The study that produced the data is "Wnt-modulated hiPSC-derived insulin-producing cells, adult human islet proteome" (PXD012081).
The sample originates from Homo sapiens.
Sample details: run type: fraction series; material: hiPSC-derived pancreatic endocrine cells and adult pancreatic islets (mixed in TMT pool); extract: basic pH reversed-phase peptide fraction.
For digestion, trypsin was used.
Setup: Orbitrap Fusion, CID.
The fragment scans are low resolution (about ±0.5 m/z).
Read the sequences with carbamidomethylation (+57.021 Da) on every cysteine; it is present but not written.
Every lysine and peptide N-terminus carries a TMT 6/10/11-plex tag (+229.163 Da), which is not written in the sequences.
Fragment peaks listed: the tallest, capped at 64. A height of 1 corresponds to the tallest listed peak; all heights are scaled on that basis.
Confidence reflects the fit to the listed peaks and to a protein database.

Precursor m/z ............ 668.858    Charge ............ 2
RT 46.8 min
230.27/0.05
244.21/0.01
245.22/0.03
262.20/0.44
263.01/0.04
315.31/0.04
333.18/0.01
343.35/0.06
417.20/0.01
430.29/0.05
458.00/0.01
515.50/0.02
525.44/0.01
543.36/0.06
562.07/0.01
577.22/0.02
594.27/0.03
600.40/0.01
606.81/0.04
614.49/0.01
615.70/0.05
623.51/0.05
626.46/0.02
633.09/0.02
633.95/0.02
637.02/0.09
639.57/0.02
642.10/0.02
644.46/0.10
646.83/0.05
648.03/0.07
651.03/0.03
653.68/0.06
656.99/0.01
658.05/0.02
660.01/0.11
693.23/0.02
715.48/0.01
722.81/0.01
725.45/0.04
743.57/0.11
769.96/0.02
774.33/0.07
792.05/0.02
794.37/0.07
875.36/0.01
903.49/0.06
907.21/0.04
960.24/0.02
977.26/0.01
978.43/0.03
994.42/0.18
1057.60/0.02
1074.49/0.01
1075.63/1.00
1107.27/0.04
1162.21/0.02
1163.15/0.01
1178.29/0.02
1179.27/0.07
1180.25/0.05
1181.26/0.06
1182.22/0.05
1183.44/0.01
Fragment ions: y2 (262.20); y5 (594.27); y6 (693.23); y7 (794.37); y9 (994.42); b1 (343.35); b2 (430.29); b3 (543.36); b4 (644.46); b5 (743.57); b6 (903.49); b8 (1075.63); y2-NH3 (245.22); y5-NH3 (577.22); b4-H2O (626.46); b5-H2O (725.45); b8-H2O (1057.60); a1 (315.31); a3 (515.50); p-H2O²⁺ (660.01)
Suggested sequence: LSLTVCGDSR
Conf.: 99%
Could also be: none
Elemental formula: C52[13C]4H98N15[15N]O19S; Explained intensity: 65%; Backbone bonds with an ion: 7 of 9; Order not fixed by the main ion series: G7-D8, S9-R10